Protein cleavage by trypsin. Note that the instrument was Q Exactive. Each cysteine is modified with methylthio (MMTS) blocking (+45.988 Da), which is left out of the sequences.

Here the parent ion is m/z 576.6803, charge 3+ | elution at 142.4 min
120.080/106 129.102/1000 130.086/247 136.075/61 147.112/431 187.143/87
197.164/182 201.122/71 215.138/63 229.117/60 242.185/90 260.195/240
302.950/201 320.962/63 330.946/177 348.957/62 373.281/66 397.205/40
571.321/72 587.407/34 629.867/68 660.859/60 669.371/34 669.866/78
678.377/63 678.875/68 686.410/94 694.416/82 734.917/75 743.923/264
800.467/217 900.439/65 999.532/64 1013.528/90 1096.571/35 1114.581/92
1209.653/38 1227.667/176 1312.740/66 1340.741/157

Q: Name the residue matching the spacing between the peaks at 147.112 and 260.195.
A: Gap of 113.083 observed, consistent with residue mass 113.084 for leucine or isoleucine (L/I).

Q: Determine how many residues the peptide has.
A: Peptide length = 15 residues.

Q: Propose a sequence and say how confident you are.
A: {"KIDLASIREDITLLK": "99%"}

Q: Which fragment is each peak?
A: 147.112 y1, 260.195 y2, 373.281 y3, 187.143 y3²⁺, 587.407 y5, 629.867 y11²⁺, 686.410 y12²⁺, 743.923 y13²⁺, 800.467 y14²⁺, 242.185 b2, 678.377 b12²⁺, 734.917 b13²⁺, 129.102 y1-H2O, 130.086 y1-NH3, 669.371 b12-H2O²⁺, 669.866 b12-NH3²⁺, 201.122 internal SI, 215.138 internal IT, 229.117 internal ID, 678.875 b12²⁺ iso1

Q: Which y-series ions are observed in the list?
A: y1, y2, y3, y5, y11, y12, y13 and y14.

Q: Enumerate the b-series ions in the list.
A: b2, b12 and b13.

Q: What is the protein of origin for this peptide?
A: ATP-dependent 6-phosphofructokinase subunit alpha (PFK1, P16861), residues 793 to 807.